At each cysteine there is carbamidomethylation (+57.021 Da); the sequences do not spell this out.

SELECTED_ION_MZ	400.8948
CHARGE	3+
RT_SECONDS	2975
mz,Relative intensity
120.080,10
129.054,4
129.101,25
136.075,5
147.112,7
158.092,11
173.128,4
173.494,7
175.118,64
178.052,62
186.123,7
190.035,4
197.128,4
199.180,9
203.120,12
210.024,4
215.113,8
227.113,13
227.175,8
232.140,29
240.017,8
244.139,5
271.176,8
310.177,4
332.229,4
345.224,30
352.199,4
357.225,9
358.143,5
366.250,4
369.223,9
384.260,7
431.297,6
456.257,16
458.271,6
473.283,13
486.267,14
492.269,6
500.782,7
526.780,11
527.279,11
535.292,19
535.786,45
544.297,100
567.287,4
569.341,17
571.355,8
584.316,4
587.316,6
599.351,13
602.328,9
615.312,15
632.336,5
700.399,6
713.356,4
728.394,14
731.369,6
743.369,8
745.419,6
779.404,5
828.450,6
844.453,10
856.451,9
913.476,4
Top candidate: ISRLEEQLGR [99%]
Formula: C50H89N17O17; Error: +0.3 ppm; Intensity explained: 57%; Bonds covered: 9 of 9; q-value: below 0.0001; Protein match: Coronin-1B (Coro1b, Q9WUM3); Order not shown by the fragments: none
Fragment matches: 158.092 = y1-NH3 | 173.128 = a2 | 175.118 = y1 | 215.113 = y2-NH3 | 232.140 = y2 | 244.139 = SR internal | 345.224 = y3 | 357.225 = b3 | 456.257 = y4-NH3 | 473.283 = y4 | 486.267 = SRLE internal | 492.269 = y8-NH3++ | 500.782 = y8++ | 535.292 = y9-H2O++ | 535.786 = y9-NH3++ | 544.297 = y9++ | 571.355 = a5 | 584.316 = y5-H2O | 599.351 = b5 | 602.328 = y5 | 700.399 = a6 | 713.356 = y6-H2O | 728.394 = b6 | 731.369 = y6 | 844.453 = y7 | 856.451 = b7

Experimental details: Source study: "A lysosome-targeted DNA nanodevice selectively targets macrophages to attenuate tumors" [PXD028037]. organism=Mus musculus. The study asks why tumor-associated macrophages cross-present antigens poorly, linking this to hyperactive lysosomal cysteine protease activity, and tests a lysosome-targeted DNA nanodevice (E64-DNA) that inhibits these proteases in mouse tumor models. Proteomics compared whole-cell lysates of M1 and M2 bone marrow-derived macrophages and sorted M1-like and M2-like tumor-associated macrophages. Digested with trypsin. Spectra from Orbitrap Fusion Lumos, fragmentation method HCD.